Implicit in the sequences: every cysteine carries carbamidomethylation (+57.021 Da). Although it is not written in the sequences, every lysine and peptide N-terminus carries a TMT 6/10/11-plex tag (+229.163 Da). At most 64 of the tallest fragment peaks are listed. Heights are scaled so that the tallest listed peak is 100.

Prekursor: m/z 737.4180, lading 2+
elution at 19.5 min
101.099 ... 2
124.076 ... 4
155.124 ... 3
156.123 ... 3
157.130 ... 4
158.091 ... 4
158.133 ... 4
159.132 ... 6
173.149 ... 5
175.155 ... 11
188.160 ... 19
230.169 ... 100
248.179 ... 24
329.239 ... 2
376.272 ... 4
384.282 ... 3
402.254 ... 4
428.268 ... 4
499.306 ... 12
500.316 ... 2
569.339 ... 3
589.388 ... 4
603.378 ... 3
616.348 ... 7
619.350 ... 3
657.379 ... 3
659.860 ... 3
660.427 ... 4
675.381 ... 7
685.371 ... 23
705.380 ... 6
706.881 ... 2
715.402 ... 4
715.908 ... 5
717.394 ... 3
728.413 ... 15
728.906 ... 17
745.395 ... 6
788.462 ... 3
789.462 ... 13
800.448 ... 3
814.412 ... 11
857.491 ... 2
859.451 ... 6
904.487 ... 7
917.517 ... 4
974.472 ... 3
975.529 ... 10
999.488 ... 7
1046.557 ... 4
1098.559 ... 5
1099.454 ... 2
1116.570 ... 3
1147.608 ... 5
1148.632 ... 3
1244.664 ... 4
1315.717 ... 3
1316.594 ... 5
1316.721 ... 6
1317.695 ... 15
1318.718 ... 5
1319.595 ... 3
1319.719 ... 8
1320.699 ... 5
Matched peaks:
376.272	y_1 +K
589.388	y_3 +NV
660.427	y_4 +A
789.462	y_5 +E
904.487	y_6 +D
975.529	y_7 +A
1046.557	y_8 +A
1147.608	y_9 +T
428.268	b_2 +PT
499.306	b_3 +A
685.371	b_5 +AD
814.412	b_6 +E
999.488	b_8 +AN
1098.559	b_9 +V
657.379	a_5
728.413	p-H2O(2+)
728.906	p-NH3(2+)
230.169	tag ion
Putative peptide: PTAADEANVK
ID confidence: high, 99%
Formula: C58[13C]8H110N14[15N]2O21; Calculated mass: 1472.8241 Da; Mass error: -1.8 ppm; Backbone bonds with an ion: 9 of 9; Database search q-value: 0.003; Precursor neutral mass: 1472.821 Da; Residues the ladder does not order: none

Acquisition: The proteins underwent trypsin digestion.